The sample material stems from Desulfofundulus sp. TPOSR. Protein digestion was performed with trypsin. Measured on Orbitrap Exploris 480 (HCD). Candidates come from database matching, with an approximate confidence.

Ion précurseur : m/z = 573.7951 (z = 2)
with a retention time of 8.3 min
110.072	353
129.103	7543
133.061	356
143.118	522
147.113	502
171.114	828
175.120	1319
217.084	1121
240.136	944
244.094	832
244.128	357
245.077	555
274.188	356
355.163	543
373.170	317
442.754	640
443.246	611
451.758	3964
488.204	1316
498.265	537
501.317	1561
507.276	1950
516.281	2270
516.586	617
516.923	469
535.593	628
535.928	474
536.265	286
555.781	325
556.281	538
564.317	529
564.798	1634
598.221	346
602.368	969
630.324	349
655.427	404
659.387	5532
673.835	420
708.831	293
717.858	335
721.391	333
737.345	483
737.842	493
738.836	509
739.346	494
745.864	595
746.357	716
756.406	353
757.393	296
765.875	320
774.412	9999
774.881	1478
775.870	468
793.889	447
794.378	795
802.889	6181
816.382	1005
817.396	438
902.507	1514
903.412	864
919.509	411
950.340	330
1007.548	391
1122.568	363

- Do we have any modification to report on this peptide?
  No, nothing to report.

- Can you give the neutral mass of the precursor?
  M = (m/z − 1.00728) × 2 = 1145.576 Da.

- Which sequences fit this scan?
  DEKDGTGAVVR, probability 99%

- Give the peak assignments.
  143.118: internal-AV-CO, 171.114: internal-AV, 175.120: y1, 217.084: a2, 244.128: internal-KD, 245.077: b2, 274.188: y2, 355.163: b3-H2O, 373.170: b3, 442.754: y9-H2O^2, 443.246: y9-NH3^2, 451.758: y9^2, 488.204: b4, 501.317: y5, 507.276: y10-H2O^2, 516.281: y10^2, 602.368: y6, 659.387: y7, 756.406: y8-H2O, 757.393: y8-NH3, 774.412: y8, 902.507: y9

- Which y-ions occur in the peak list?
  y1, y2, y5, y6, y7, y8, y9 and y10.

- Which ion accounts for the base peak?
  At m/z 774.412: y8, corresponding to the last 8 residues (DGTGAVVR), charge 1+.